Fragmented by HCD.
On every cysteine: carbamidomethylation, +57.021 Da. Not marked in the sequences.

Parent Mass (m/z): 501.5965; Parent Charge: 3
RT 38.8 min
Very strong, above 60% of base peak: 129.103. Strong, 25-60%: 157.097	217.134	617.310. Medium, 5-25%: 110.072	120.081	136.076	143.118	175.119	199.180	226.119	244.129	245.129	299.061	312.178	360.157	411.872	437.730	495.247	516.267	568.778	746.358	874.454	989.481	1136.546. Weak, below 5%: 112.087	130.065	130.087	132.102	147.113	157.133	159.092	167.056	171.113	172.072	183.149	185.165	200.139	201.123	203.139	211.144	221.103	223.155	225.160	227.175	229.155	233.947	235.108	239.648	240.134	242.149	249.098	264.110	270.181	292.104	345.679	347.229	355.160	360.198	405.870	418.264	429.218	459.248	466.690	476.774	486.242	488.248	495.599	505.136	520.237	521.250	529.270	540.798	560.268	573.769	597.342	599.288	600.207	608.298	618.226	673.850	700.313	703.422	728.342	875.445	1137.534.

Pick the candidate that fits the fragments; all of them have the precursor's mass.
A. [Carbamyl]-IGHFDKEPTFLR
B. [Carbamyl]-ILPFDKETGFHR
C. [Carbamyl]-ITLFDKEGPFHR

Choice B, [Carbamyl]-ILPFDKETGFHR. Matched ions (b and y): 4 for A, 15 for B and 5 for C.

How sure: 99%
Explained peaks: 129.103 = a1, 157.097 = b1, 617.310 = y5, 217.134 = PF-CO internal, 746.358 = y6, 175.119 = y1, 989.481 = y8, 120.081 = F immonium, 516.267 = y4, 568.778 = y9++, 874.454 = y7, 360.157 = PFD internal, 411.872 = y10+++, 110.072 = H immonium, 245.129 = PF internal, 312.178 = y2, 1136.546 = y9, 437.730 = y7++, 244.129 = DK internal, 495.247 = y8++, 459.248 = y3, 560.268 = y9-NH3++, 728.342 = y6-H2O, 270.181 = b2, 608.298 = y10-H2O++, 488.248 = PFDK internal, 429.218 = y7-NH3++, 183.149 = LP-CO internal, 211.144 = LP internal, 520.237 = FDKE internal, 112.087 = R-NH3 immonium, 673.850 = y11++, 486.242 = y8-H2O++